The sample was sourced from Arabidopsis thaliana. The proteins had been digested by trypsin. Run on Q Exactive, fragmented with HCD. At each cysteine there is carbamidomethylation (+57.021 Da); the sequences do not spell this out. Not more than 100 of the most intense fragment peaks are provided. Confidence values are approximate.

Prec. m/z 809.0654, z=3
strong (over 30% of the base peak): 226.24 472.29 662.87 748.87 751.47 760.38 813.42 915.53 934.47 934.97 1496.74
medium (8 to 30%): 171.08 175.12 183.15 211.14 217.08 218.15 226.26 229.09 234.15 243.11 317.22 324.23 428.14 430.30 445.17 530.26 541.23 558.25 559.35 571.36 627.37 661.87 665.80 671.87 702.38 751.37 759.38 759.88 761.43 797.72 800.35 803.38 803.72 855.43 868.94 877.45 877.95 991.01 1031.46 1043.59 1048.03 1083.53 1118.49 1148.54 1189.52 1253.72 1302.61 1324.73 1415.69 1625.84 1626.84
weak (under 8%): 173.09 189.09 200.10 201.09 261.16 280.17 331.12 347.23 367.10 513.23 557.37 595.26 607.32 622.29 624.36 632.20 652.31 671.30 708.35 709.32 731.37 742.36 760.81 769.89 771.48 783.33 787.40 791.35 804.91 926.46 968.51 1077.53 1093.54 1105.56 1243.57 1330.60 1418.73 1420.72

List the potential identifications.
TDNNINQPIILASNDFHQENK, almost certain

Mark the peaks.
[(261.16, "y2"), (1031.46, "y8"), (1118.49, "y9"), (1189.52, "y10"), (595.26, "y10 2+"), (1302.61, "y11"), (1415.69, "y12"), (708.35, "y12 2+"), (813.42, "y14 2+"), (877.45, "y15 2+"), (934.47, "y16 2+"), (991.01, "y17 2+"), (1048.03, "y18 2+"), (217.08, "b2"), (331.12, "b3"), (445.17, "b4"), (558.25, "b5"), (800.35, "b7"), (804.91, "y14-NH3 2+"), (868.94, "y15-NH3 2+"), (428.14, "b4-NH3"), (541.23, "b5-NH3"), (783.33, "b7-NH3"), (1105.56, "b10-H2O"), (189.09, "a2"), (530.26, "a5"), (803.38, "precursor-NH3 3+"), (324.23, "internal PII"), (803.72, "precursor-NH3 3+ 13C"), (877.95, "y15 2+ 13C"), (934.97, "y16 2+ 13C")]

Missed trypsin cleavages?
None present.

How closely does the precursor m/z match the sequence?
+3.1 ppm, based on a calculated m/z of 809.0629.

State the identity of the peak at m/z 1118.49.
mz=1118.49; ion=y9; description=the last 9 residues (SNDFHQENK), charge 1+

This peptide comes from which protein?
Protein STRUBBELIG-RECEPTOR FAMILY 7 (SRF7, Q9LUL4), residues 328 to 348; it is shared, with other genes numbering 2.